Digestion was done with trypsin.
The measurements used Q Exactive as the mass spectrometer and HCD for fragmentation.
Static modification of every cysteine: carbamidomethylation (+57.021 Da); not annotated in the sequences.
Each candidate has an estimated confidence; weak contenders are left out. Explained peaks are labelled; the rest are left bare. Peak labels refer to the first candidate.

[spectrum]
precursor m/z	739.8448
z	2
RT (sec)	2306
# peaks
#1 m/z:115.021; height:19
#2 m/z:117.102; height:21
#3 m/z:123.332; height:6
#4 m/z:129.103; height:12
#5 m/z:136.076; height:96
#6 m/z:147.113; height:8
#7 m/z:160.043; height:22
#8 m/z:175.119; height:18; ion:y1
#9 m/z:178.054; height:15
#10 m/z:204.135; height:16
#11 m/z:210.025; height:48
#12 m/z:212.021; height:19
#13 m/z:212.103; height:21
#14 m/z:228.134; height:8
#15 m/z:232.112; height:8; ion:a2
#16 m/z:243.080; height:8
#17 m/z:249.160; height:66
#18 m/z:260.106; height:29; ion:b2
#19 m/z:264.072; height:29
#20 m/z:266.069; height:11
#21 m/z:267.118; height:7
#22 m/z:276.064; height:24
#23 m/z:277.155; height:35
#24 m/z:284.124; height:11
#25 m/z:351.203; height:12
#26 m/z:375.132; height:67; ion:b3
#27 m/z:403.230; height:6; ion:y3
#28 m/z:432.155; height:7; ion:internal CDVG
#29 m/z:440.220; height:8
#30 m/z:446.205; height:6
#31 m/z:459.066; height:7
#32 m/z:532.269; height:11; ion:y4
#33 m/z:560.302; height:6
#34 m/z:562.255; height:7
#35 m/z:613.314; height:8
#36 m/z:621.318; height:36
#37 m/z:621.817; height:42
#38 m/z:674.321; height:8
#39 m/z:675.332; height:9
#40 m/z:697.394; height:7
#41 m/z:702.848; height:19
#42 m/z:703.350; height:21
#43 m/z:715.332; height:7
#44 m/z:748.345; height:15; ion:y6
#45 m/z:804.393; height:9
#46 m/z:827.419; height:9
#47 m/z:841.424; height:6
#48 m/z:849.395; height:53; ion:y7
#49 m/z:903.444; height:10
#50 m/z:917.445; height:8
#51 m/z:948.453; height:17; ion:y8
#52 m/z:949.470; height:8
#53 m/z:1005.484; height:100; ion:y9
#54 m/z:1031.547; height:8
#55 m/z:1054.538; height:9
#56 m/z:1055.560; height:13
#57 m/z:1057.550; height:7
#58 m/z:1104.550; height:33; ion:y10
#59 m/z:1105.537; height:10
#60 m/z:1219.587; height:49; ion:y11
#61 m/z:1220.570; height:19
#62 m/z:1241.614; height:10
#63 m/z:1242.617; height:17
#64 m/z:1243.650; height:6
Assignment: VCDVGVTTDEIDR [99%]
Precursor mass error: +2.1 ppm | Share of listed intensity explained: 32% | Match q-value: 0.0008 | Stretches of unproven order: V1-C2, T8-D9, I11-D12